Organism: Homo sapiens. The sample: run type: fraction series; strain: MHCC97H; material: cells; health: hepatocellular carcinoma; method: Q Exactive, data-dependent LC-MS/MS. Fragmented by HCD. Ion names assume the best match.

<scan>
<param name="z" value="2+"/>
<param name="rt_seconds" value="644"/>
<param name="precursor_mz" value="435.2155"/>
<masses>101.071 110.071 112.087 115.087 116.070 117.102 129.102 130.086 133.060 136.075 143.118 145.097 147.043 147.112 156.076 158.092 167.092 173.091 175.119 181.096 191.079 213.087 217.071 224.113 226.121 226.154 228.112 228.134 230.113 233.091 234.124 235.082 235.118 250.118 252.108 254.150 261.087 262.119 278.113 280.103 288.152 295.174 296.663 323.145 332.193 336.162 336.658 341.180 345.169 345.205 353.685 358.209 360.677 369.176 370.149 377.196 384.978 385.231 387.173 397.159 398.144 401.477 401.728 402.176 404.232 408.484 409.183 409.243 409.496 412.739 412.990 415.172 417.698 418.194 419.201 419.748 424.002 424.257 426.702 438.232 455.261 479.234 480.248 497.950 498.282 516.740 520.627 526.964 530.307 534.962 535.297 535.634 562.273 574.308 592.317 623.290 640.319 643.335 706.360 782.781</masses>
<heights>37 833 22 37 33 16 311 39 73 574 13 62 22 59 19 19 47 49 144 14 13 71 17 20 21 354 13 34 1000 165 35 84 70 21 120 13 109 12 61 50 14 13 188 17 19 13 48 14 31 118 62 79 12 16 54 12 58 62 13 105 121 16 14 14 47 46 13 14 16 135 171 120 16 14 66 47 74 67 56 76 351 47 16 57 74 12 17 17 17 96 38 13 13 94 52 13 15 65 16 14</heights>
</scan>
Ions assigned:
  110.071 imm H
  133.060 y1
  136.075 imm Y
  213.087 y2-NH3
  224.113 internal NH-CO
  226.154 internal PK
  228.134 y4++
  230.113 y2
  235.118 internal HP
  250.118 a2
  252.108 internal NH
  261.087 b2-NH3
  278.113 b2
  288.152 y5-NH3++
  296.663 y5++
  341.180 y3-NH3
  345.169 y6-NH3++
  353.685 y6++
  358.209 y3
  360.677 b6-NH3++
  387.173 a3
  397.159 b3-H2O
  398.144 b3-NH3
  415.172 b3
  426.702 p-NH3++
  438.232 y4-NH3
  455.261 y4
  592.317 y5
  623.290 b5-NH3
  640.319 b5
  706.360 y6
Suggested sequence: YNHPKPN, probability 99%
Elemental formula: C39H56N12O11; Mass error: -3.1 ppm; Cleavages seen: 6 of 6; Protein match: G patch domain-containing protein 4 (GPATCH4, Q5T3I0); Species: Homo sapiens; Neutral mass: 868.416 Da